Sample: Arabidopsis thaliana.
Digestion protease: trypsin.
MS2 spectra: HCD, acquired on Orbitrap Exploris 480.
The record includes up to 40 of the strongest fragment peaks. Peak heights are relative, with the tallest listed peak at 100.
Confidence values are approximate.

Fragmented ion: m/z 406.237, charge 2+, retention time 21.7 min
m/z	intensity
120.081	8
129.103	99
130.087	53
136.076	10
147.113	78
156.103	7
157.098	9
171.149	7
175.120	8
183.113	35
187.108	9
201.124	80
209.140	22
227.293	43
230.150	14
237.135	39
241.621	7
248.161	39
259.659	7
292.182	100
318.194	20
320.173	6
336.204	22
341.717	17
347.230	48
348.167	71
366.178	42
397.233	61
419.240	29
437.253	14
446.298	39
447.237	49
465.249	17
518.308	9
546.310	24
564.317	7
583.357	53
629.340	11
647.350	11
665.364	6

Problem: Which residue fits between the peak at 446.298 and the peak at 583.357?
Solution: Gap: 137.059 | Match: histidine (H) | Residue mass: 137.059

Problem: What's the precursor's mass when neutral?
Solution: Result 810.459 Da; calc: (m/z − 1.00728) × 2.

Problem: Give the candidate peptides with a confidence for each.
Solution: EVHVVTK (99%)

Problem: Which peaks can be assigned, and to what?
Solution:
292.182: y5 2+
129.103: y1-H2O
201.124: a2
147.113: y1
348.167: b3-H2O
397.233: precursor-H2O 2+
583.357: y5
130.087: y1-NH3
447.237: b4-H2O
347.230: y3
366.178: b3
248.161: y2
237.135: internal VH
446.298: y4
546.310: b5-H2O
336.204: internal VHV
209.140: internal VH-CO
341.717: y6 2+
465.249: b4
437.253: a4
230.150: y2-H2O
647.350: b6-H2O
564.317: b5
665.364: b6